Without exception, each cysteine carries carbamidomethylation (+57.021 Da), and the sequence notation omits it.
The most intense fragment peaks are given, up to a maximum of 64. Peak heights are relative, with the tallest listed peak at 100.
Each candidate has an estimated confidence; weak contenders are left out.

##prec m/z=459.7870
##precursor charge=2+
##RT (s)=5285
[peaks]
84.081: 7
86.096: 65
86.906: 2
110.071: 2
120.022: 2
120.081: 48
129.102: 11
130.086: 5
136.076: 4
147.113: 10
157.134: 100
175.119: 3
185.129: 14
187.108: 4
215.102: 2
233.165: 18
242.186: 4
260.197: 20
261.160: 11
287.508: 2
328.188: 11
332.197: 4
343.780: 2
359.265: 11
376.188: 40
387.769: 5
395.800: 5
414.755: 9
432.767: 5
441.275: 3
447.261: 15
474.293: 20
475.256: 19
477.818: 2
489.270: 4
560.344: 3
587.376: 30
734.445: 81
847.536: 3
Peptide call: ALFLDVLK - almost certain
Chemical formula: C45H75N9O11 | Theoretical neutral mass: 917.5586 Da | Error: +0.9 ppm | Share of listed intensity explained: 89% | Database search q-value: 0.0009 | Measured neutral mass: 917.559 Da
Explained peaks: 147.113 is y1, 260.197 is y2, 359.265 is y3, 474.293 is y4, 587.376 is y5, 734.445 is y6, 847.536 is y7, 185.129 is b2, 332.197 is b3, 129.102 is y1-H2O, 130.086 is y1-NH3, 242.186 is y2-H2O, 157.134 is a2, 187.108 is int. DV-CO, 215.102 is int. DV, 233.165 is int. LF-CO, 261.160 is int. LF, 328.188 is int. LDV, 376.188 is int. FLD, 475.256 is int. FLDV, 489.270 is int. LFLD, 84.081 is imm(K-NH3), 86.096 is imm(L/I), 120.081 is imm(F)

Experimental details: Sample from Lathyrus oleraceus. Recorded for this sample: material: chloroplast membrane fraction; extract: sucrose gradient membrane fraction, in-gel tryptic digest. Protein cleavage by trypsin. Instrument of acquisition: Orbitrap Eclipse.